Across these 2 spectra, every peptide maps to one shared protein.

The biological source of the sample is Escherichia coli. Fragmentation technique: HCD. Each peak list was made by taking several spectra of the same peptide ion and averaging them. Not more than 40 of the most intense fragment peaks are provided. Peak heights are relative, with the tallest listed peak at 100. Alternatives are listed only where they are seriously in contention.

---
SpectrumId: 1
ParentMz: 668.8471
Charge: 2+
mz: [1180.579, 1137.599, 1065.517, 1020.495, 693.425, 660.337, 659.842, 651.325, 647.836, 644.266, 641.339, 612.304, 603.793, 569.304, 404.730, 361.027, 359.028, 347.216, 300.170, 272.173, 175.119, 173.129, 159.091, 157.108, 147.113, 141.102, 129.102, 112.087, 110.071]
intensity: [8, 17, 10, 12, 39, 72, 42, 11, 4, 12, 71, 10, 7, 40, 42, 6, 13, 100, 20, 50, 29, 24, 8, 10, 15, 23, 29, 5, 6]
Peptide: LWNDDHKRPR, confident
Fragment ions: 110.071 = immonium H, 112.087 = immonium R-NH3, 157.108 = y1-H2O, 159.091 = immonium W, 175.119 = y1, 272.173 = y2, 300.170 = b2, 347.216 = y5(2+), 404.730 = y6(2+), 603.793 = y9-NH3(2+), 612.304 = y9(2+), 644.266 = b5, 659.842 = p-H2O(2+), 660.337 = p-NH3(2+), 693.425 = y5, 1020.495 = y8-NH3, 1065.517 = b8

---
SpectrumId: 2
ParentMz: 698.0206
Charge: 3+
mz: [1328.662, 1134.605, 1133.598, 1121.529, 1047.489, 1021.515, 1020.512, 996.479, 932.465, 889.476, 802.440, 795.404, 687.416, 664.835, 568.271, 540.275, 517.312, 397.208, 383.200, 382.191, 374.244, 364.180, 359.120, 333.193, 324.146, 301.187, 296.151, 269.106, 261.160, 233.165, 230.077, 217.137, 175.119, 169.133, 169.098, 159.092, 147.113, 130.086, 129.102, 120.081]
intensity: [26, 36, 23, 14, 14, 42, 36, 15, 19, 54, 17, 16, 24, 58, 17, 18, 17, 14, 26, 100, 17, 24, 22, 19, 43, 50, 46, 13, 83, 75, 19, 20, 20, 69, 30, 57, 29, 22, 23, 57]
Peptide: LMHWPVPAIDHYVEAWK, confident
Fragment ions: 129.102 = y1-H2O, 130.086 = y1-NH3, 147.113 = y1, 159.092 = immonium W, 217.137 = a2, 333.193 = y2, 364.180 = b3-H2O, 382.191 = b3, 383.200 = b3 iso1, 397.208 = int(PAID), 540.275 = a4, 568.271 = b4, 664.835 = y11(2+), 795.404 = y6, 1047.489 = y8, 1328.662 = y11

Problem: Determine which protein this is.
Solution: Methylglyoxal reductase DkgA (dkgA, Q46857).

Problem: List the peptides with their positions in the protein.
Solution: LWNDDHKRPR (77-86), LMHWPVPAIDHYVEAWK (105-121).

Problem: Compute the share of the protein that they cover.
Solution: 10% coverage, from 27 of 275 residues.